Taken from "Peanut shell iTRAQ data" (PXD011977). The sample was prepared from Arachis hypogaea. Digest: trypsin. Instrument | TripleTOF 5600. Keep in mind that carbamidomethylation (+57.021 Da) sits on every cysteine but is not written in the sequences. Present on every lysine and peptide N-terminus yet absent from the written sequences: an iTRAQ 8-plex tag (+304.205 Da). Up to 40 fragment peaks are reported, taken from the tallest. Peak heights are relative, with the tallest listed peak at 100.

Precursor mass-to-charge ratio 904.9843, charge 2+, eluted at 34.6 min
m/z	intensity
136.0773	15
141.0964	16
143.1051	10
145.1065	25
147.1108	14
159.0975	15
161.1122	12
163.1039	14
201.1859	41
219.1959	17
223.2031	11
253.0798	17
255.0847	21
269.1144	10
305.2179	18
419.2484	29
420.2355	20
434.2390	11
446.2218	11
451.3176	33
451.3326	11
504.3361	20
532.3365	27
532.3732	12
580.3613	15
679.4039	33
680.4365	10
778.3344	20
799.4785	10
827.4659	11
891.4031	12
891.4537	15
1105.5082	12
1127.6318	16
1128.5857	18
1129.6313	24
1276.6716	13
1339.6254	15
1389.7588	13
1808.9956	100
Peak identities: 451.3176 = y1 +K, 580.3613 = y2 +E, 1276.6716 = y8, 1389.7588 = y9 +L, 419.2484 = b1 +N, 532.3365 = b2 +L, 679.4039 = b3 +F, 504.3361 = a2
Peptide matches:
1. NLFFSTDVEK isolated at M+1: 0.60
2. N[Deamidated]LFFSTDVEK: 0.05
3. anything else: 0.35
Deamidation and a 13C precursor both add about 1 Da.
Measured neutral mass: 1807.954 Da (M+1 peak)